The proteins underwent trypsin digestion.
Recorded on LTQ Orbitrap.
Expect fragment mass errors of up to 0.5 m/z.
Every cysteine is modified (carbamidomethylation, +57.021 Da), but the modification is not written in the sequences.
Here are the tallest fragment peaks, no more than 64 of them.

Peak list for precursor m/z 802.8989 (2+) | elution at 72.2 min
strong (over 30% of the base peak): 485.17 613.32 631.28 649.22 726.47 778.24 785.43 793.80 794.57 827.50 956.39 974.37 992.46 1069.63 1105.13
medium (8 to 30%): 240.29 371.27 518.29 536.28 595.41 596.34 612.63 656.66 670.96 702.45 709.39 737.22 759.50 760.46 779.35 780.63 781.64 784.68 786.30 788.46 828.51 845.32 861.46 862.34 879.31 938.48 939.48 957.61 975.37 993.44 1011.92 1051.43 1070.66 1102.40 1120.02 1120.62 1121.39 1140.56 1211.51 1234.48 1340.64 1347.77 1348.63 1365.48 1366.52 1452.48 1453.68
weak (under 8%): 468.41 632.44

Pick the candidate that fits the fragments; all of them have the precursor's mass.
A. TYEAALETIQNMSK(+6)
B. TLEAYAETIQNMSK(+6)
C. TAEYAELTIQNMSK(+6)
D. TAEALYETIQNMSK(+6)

A fits best. Totals of matched b and y ions: 21 for A, 17 for B, 16 for C and 16 for D.

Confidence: 99%
Fragment ions:
240.29 y2
371.27 y3
468.41 y4-17
485.17 y4
518.29 b5-18
536.28 b5
613.32 y5
631.28 b6-18
632.44 b6-18 isotope
649.22 b6
670.96 y12^2+
709.39 y6-17
726.47 y6
778.24 b7
779.35 b7 isotope
793.80 prec-18^2+
827.50 y7
828.51 y7 isotope
861.46 b8-18
862.34 b8-18 isotope
879.31 b8
938.48 y8-18
939.48 y8-17
956.39 y8
974.37 b9-18
975.37 b9-18 isotope
992.46 b9
993.44 b9 isotope
1051.43 y9-18
1069.63 y9
1070.66 y9 isotope
1102.40 b10-18
1120.62 b10
1140.56 y10
1211.51 y11
1234.48 b11
1340.64 y12
1365.48 b12
1366.52 b12 isotope
1452.48 b13
1453.68 b13 isotope